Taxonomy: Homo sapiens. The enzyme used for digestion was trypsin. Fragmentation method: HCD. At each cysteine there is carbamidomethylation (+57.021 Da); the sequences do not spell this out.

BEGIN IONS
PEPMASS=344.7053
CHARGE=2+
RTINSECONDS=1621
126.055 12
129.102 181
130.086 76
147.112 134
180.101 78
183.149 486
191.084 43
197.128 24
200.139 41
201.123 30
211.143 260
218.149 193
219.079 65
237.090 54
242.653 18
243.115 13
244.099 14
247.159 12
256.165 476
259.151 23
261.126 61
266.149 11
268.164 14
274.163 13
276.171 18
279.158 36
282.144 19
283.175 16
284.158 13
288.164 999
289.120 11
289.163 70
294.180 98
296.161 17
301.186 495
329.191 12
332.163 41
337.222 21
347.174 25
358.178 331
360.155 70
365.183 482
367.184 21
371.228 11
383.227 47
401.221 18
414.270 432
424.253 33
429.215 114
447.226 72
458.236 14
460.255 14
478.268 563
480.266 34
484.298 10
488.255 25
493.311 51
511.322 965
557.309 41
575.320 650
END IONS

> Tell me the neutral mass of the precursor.
687.396 Da, obtained as 2 × (m/z − 1.00728).

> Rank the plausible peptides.
IPIM[Oxidation]AK (near certain)

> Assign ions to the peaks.
129.10 y1-H2O
130.09 y1-NH3
147.11 y1
183.15 a2
191.08 internal M[Oxidation]A-CO
200.14 y2-H2O
201.12 y2-NH3
211.14 b2
218.15 y2
219.08 internal M[Oxidation]A
256.17 y5-CH4SO++
261.13 internal IM[Oxidation]
288.16 y5++
301.19 y3-CH4SO
332.16 internal IM[Oxidation]A
347.17 y3-H2O
358.18 internal PIM[Oxidation]
365.18 y3
414.27 y4-CH4SO
429.22 internal PIM[Oxidation]A
460.26 y4-H2O
478.27 y4
511.32 y5-CH4SO
575.32 y5